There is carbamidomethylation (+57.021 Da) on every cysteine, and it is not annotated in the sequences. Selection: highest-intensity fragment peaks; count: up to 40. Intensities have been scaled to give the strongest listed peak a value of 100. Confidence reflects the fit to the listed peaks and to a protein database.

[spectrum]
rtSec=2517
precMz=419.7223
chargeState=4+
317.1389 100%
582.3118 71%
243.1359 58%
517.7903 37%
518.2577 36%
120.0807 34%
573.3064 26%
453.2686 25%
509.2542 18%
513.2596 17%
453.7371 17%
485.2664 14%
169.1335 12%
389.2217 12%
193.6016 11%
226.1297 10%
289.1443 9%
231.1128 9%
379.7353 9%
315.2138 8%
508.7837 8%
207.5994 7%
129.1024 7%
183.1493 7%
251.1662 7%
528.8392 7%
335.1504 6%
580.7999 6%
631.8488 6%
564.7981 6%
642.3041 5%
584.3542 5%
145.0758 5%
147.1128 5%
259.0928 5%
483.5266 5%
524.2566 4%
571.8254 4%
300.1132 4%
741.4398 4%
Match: RCPVEEFEVRARK, very high, 99%
Error: -1.4 ppm | Intensity explained: 62% | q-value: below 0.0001 | Protein match: Protein purity of essence (LOC113494523, A0A7E5VK81) | Residues: 4935-4947 | Taxon: Trichoplusia ni | Precursor neutral mass: 1674.860 Da | Order taken from the database: R1-C2, V9-R12
Ions assigned: 120.0807 immonium F; 129.1024 y1-H2O; 147.1128 y1; 207.5994 b3++; 259.0928 int EE; 289.1443 a2; 300.1132 b2-NH3; 315.2138 y5++; 317.1389 b2; 379.7353 y6++; 453.2686 y7++; 485.2664 a4; 508.7837 y8-H2O++; 513.2596 b4; 517.7903 y8++; 573.3064 y9-H2O++; 582.3118 y9++; 631.8488 y10++; 642.3041 b5; 741.4398 y6-NH3

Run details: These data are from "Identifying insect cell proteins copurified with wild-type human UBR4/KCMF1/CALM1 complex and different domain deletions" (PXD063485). The origin of the sample is Trichoplusia ni. Sample conditions: strain: High Five cells; material: purified recombinant human UBR4/KCMF1/CALM1 complex with copurified insect proteins; extract: HisTrap affinity and size-exclusion purification. Protease: trypsin. Run on Orbitrap Exploris 480, fragmented with HCD.